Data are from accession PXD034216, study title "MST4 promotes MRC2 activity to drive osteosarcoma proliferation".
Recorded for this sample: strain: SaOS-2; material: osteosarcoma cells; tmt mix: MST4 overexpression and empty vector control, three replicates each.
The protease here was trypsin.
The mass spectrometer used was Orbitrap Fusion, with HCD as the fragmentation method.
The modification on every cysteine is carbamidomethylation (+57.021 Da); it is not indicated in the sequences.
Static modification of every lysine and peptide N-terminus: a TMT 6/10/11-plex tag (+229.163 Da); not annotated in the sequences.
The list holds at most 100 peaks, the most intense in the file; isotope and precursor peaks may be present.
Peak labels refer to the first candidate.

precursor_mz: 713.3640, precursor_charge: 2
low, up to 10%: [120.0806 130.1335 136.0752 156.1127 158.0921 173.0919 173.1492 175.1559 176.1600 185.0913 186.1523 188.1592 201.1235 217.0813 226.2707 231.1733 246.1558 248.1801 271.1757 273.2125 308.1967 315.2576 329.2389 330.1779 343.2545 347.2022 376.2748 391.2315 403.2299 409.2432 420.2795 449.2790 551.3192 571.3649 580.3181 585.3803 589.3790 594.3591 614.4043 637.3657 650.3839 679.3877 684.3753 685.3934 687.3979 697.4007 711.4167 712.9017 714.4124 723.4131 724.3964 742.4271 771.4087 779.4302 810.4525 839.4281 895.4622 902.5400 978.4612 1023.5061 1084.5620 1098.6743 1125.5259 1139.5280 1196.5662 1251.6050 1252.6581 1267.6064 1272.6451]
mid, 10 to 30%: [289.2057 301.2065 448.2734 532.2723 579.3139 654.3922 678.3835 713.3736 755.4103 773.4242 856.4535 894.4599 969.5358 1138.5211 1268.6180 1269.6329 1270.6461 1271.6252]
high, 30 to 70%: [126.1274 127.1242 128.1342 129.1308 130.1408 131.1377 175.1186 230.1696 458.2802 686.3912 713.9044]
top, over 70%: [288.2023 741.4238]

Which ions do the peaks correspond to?
y1 = 175.1186 | y2 = 288.2023 | y3 = 403.2299 | y4 = 532.2723 | y8 = 978.4612 | y9 = 1125.5259 | b1 = 301.2065 | b2 = 448.2734 | b3 = 579.3139 | b4 = 678.3835 | b5 = 779.4302 | b6 = 894.4599 | b7 = 1023.5061 | b8 = 1138.5211 | b9 = 1251.6050 | y1-NH3 = 158.0921 | y2-NH3 = 271.1757 | a1 = 273.2125 | a2 = 420.2795 | a3 = 551.3192 | a4 = 650.3839 | immonium F = 120.0806 | cleaved tag = 230.1696 | reporter ion = 126.1274 | reporter ion = 127.1242 | reporter ion = 128.1342 | reporter ion = 129.1308 | reporter ion = 130.1335 | reporter ion = 130.1408 | reporter ion = 131.1377 | cleaved tag 13C = 231.1733 | y2 13C = 289.2057 | b2 13C = 449.2790 | b3 13C = 580.3181 | b4 13C = 679.3877 | b6 13C = 895.4622 | b8 13C = 1139.5280

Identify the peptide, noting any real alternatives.
#1 AFMVTDEDIR 99%